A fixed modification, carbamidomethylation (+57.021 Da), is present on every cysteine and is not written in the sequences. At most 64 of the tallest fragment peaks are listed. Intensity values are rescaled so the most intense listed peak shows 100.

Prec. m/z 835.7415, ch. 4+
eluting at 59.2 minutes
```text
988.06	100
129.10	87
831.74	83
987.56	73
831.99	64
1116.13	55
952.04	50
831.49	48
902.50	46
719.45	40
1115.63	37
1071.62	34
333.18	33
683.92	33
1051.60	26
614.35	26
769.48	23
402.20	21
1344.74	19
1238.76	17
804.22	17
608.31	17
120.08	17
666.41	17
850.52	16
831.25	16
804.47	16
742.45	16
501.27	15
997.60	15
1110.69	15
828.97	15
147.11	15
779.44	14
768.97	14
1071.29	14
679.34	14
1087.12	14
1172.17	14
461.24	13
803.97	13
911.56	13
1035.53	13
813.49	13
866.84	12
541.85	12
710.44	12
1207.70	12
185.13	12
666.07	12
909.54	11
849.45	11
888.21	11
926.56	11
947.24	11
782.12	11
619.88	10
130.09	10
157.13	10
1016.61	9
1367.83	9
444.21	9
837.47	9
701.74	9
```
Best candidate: KGTDVLKALALGAKAVFVGRPIVWGLAFQGEK
How sure: 99%
Alternative assignments: -
Calculated monoisotopic mass: 3338.9231 Da | Precursor mass error: +4.1 ppm | Intensity explained: 91% | Cleavages seen: 24 of 31 | Organism: Homo sapiens
Marked peaks: {"120.08": "immonium F", "129.10": "y1-H2O", "130.09": "y1-NH3", "147.11": "y1", "157.13": "AL-CO internal", "185.13": "AL internal", "333.18": "y3", "402.20": "b4", "444.21": "y4-NH3", "461.24": "y4", "501.27": "b5", "608.31": "y5", "614.35": "b6", "619.88": "b13^2+", "666.07": "b20^3+", "666.41": "b20^3+ 13C", "679.34": "y6", "683.92": "b14^2+", "710.44": "b15-H2O^2+", "719.45": "b15^2+", "742.45": "b7", "768.97": "b16^2+", "769.48": "b16^2+ 13C", "779.44": "y14^2+", "813.49": "b8", "828.97": "y15^2+", "831.25": "prec-H2O^4+", "831.49": "prec-NH3^4+", "831.74": "prec-NH3^4+ 13C", "831.99": "prec-NH3^4+ 13C2", "849.45": "y8", "866.84": "y25^3+", "902.50": "y16^2+", "909.54": "y26^3+", "911.56": "b27^3+", "926.56": "b9", "947.24": "y27^3+", "952.04": "y17^2+", "987.56": "y18^2+", "988.06": "y18^2+ 13C", "997.60": "b10", "1035.53": "y9", "1051.60": "y19^2+", "1071.29": "y31^3+", "1071.62": "y31^3+ 13C", "1087.12": "y20^2+", "1110.69": "b11", "1115.63": "y21^2+", "1116.13": "y21^2+ 13C", "1172.17": "y22^2+", "1207.70": "y23^2+", "1238.76": "b13", "1344.74": "y12"}

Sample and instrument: Organism: Homo sapiens. The digest was prepared with trypsin. Fragmentation method: HCD.